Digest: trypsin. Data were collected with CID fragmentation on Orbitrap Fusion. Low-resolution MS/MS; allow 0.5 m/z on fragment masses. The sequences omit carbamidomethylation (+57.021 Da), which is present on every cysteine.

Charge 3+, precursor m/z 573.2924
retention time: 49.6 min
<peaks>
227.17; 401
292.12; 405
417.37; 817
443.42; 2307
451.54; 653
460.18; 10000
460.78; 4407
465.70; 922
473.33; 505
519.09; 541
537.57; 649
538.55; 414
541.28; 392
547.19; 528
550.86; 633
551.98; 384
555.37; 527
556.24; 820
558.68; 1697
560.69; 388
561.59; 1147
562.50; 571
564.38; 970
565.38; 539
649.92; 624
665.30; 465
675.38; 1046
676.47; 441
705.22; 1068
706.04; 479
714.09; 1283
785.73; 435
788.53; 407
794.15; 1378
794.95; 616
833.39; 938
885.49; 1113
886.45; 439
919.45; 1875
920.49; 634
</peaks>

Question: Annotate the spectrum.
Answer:
b2 292.12
b7²⁺ 417.37
y7²⁺ 443.42
b8²⁺ 465.70
b4 519.09
y4 547.19
y11²⁺ 649.92
y5 675.38
y5 M+1 676.47
y12²⁺ 714.09
y6 788.53
y13²⁺ 794.15
b7 833.39
y7 885.49
y7 M+1 886.45

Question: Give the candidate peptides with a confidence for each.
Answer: MCQVKDAPIQDWVK (firm)

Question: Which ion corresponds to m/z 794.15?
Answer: What appears at m/z 794.15 is y13²⁺, namely the last 13 residues (CQVKDAPIQDWVK), charge 2+.

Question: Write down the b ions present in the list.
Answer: b2, b4, b7 and b8.

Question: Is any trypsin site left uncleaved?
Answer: Number missed: 1, directly after K5.